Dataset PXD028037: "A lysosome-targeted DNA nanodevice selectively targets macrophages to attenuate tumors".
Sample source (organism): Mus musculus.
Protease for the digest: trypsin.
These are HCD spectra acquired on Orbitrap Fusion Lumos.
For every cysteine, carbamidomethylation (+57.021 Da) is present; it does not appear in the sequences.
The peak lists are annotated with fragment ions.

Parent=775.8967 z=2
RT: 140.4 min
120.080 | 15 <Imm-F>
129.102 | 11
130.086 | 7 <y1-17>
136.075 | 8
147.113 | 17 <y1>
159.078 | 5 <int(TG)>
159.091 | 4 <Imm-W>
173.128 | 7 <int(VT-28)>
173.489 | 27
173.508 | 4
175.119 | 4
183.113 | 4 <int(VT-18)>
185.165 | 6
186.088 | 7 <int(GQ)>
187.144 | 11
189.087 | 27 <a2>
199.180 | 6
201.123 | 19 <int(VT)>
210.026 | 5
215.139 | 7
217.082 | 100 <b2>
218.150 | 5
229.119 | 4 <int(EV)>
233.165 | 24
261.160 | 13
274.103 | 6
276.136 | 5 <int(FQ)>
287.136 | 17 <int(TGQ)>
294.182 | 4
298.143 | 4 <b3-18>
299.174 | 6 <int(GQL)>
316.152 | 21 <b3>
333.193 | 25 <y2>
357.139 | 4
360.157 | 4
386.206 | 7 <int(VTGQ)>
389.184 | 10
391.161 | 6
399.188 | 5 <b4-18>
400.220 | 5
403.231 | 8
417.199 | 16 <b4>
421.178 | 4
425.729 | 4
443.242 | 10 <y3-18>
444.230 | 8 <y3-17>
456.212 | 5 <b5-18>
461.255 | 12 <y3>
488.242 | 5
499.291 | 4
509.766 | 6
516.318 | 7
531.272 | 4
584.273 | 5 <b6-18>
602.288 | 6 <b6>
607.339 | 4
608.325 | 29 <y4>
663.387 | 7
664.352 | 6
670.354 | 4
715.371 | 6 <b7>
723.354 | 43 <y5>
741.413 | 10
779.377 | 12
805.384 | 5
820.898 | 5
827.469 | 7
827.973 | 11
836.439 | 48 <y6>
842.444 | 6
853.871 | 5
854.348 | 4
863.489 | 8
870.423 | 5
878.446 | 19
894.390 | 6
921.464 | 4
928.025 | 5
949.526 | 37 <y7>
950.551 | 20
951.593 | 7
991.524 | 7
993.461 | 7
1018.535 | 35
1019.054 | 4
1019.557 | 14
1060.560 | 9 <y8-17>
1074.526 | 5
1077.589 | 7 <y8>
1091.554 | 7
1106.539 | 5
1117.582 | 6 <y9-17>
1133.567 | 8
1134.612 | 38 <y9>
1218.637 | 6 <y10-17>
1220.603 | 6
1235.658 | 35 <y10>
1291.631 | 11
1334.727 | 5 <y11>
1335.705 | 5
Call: SEVTGQLIDFQWK
Confidence: confident
Modifications: none
Chemical formula: C71H107N17O22
Theoretical neutral mass: 1549.7777 Da
Precursor error: +0.8 ppm
Bonds covered: 11 of 12
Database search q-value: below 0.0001
Protein: COMM domain-containing protein 6 (Commd6, Q3V4B5)